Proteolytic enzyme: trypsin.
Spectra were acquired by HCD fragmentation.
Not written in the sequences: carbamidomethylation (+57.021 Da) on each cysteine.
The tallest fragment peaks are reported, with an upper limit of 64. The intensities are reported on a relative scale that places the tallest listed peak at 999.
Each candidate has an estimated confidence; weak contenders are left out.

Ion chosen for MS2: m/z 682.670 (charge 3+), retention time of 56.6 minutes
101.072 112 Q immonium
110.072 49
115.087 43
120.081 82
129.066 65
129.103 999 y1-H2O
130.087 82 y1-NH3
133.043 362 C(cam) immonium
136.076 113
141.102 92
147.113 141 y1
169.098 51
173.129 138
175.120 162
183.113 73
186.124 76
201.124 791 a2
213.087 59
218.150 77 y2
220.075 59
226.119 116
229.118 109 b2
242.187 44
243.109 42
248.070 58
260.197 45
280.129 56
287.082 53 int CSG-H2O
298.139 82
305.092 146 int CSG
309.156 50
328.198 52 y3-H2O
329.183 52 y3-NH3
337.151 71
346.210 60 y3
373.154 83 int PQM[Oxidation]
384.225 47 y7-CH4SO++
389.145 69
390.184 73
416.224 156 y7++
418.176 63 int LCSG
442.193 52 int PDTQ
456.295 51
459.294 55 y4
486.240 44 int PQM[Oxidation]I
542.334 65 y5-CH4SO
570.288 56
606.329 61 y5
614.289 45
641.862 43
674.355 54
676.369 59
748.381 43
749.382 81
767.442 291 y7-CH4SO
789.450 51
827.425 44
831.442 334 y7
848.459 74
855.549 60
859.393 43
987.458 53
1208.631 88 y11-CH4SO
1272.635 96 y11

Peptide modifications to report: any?
Yes; oxidation on M14.

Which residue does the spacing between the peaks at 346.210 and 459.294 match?
They sit 113.084 apart, and that matches leucine or isoleucine (L/I) (residue mass 113.084).

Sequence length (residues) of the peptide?
It contains 18 residues.

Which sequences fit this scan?
* DLCSGLKPDTQPQM[Oxidation]IQAK (99%)

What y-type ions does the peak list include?
y1, y2, y3, y4, y5, y7 and y11.

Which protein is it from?
Ribonuclease P protein subunit p29 (POP4, O95707), residues 112 to 129.